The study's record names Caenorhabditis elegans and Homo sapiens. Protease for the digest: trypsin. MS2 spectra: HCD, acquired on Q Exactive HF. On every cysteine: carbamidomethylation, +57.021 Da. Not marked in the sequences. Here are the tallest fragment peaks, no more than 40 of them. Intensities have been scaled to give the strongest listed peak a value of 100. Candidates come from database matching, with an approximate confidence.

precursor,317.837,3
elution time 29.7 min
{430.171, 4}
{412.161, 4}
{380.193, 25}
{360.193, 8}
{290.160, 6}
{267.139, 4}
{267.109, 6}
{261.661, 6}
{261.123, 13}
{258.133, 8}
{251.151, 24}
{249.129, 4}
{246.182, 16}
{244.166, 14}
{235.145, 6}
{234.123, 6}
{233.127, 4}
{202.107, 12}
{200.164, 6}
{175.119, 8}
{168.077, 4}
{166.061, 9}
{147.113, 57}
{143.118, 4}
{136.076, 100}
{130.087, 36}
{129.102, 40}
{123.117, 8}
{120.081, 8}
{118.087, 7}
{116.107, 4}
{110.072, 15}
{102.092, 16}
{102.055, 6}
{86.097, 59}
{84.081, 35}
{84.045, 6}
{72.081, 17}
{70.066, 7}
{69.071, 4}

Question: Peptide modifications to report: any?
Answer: No, there is none to report.

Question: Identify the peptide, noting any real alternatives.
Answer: IHEYYVK [fairly high, 95%]

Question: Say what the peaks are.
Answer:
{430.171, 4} HEY internal
{412.161, 4} HEY-H2O internal
{380.193, 25} b3
{360.193, 8} unknown
{290.160, 6} unknown
{267.139, 4} unknown
{267.109, 6} HE internal
{261.661, 6} unknown
{261.123, 13} unknown
{258.133, 8} unknown
{251.151, 24} b2
{249.129, 4} unknown
{246.182, 16} y2
{244.166, 14} unknown
{235.145, 6} unknown
{234.123, 6} unknown
{233.127, 4} unknown
{202.107, 12} unknown
{200.164, 6} unknown
{175.119, 8} unknown
{168.077, 4} unknown
{166.061, 9} unknown
{147.113, 57} y1
{143.118, 4} unknown
{136.076, 100} Imm-Y
{130.087, 36} y1-NH3
{129.102, 40} y1-H2O
{123.117, 8} unknown
{120.081, 8} unknown
{118.087, 7} unknown
{116.107, 4} unknown
{110.072, 15} Imm-H
{102.092, 16} unknown
{102.055, 6} Imm-E
{86.097, 59} Imm-L/I
{84.081, 35} Imm-K-NH3
{84.045, 6} Imm-E-H2O
{72.081, 17} Imm-V
{70.066, 7} unknown
{69.071, 4} unknown

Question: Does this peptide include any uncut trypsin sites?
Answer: Count: 0.

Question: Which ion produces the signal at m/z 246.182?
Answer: The annotation at m/z 246.182 is y2, which stands for the last 2 residues (VK), charge 1+.

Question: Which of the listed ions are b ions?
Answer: b2 and b3.

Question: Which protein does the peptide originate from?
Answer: Arrestin C-terminal-like domain-containing protein (arrd-25, Q17624, Caenorhabditis elegans), residues 138 to 144; number of other genes with the same peptide: 3.